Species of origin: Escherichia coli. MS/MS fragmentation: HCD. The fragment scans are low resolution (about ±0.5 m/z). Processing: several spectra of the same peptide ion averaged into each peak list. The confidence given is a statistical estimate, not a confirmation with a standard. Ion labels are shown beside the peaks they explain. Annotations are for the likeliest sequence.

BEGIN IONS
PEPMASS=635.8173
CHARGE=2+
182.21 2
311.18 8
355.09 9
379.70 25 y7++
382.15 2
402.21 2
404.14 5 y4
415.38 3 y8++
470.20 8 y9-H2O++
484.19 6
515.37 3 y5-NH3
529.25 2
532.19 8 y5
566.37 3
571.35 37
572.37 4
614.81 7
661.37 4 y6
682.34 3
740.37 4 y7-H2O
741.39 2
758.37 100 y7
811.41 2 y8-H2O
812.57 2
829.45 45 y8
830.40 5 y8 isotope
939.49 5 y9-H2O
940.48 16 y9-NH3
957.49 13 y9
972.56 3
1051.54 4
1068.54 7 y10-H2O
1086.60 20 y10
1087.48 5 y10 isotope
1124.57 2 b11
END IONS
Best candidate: ALEQAPEQEAGK - 99%
Mods: none | Calculated monoisotopic mass: 1269.6201 Da | Matched intensity: 75% | Bonds covered: 8 of 11 | Protein's organism: Escherichia coli | Residues whose order the peaks leave open: A1-L2, E9-G11